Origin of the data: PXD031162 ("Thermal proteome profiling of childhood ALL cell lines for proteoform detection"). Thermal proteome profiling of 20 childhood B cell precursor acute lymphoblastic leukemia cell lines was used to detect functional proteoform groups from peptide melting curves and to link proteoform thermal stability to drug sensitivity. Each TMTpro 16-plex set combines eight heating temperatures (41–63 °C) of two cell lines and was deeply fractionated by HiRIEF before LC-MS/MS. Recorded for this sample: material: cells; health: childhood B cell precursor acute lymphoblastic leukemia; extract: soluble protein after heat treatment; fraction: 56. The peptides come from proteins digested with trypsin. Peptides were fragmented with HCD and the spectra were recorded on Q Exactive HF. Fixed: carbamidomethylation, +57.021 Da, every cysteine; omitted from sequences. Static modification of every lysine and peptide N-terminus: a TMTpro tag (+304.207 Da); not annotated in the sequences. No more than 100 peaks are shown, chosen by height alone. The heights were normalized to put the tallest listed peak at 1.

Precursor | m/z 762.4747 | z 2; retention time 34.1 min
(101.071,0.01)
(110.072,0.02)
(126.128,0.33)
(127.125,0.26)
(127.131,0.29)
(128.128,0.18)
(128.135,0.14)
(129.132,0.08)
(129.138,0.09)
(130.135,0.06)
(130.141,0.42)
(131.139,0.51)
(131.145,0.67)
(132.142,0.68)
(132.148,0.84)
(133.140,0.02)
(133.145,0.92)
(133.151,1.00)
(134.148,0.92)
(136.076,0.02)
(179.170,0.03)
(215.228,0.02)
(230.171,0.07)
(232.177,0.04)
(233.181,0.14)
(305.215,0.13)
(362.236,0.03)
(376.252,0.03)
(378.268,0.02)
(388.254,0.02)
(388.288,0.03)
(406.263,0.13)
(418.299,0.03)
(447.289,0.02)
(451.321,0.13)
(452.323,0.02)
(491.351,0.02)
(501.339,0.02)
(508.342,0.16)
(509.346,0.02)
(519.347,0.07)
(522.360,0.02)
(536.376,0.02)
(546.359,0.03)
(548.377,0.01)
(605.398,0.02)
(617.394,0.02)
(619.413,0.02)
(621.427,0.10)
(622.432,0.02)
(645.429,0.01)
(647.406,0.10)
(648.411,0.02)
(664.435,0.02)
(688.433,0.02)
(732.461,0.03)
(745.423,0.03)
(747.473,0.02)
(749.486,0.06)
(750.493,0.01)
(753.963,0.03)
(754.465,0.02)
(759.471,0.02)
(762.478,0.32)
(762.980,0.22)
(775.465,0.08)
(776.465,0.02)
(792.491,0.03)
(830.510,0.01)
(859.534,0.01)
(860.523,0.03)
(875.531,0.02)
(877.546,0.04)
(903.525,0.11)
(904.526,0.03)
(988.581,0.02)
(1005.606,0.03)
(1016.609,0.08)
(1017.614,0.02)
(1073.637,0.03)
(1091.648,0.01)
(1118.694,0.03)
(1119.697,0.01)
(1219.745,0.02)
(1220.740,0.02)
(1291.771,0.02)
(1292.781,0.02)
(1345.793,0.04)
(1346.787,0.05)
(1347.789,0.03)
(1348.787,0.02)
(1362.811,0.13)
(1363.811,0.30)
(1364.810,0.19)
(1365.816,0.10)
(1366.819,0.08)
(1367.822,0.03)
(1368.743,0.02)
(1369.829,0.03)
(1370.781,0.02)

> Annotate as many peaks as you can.
101.071 imm Q, 126.128 tag reporter, 127.125 tag reporter, 127.131 tag reporter, 128.128 tag reporter, 128.135 tag reporter, 129.132 tag reporter, 129.138 tag reporter, 130.135 tag reporter, 130.141 tag reporter, 131.139 tag reporter, 131.145 tag reporter, 132.142 tag reporter, 132.148 tag reporter, 133.140 tag reporter, 133.145 tag reporter, 133.151 tag reporter, 134.148 tag reporter, 305.215 cleaved tag, 378.268 a1, 406.263 b1, 451.321 y1, 452.323 y1 isotope, 491.351 a2, 501.339 b2-18, 508.342 y2, 509.346 y2 isotope, 519.347 b2, 619.413 a3, 621.427 y3, 622.432 y3 isotope, 647.406 b3, 648.411 b3 isotope, 732.461 y4-17, 747.473 a4, 749.486 y4, 750.493 y4 isotope, 753.963 parent-17^2, 754.465 parent-17^2 isotope, 762.478 parent^2, 762.980 parent^2 isotope, 775.465 b4, 776.465 b4 isotope, 860.523 y5-17, 875.531 a5, 877.546 y5, 903.525 b5, 904.526 b5 isotope, 988.581 y6-17, 1005.606 y6, 1016.609 b6, 1017.614 b6 isotope, 1073.637 b7, 1118.694 y7, 1119.697 y7 isotope

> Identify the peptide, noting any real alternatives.
  TLQQQLGK, probability 99%

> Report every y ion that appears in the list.
y1, y2, y3, y4, y5, y6 and y7.

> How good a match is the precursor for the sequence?
The theoretical value, m/z 762.4737, yields a relative error of +1.3 ppm.

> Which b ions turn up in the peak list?
b1, b2, b3, b4, b5, b6 and b7.

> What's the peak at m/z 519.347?
The peak at m/z 519.347 is the ion b2, which here means the first 2 residues (TL), charge 1+.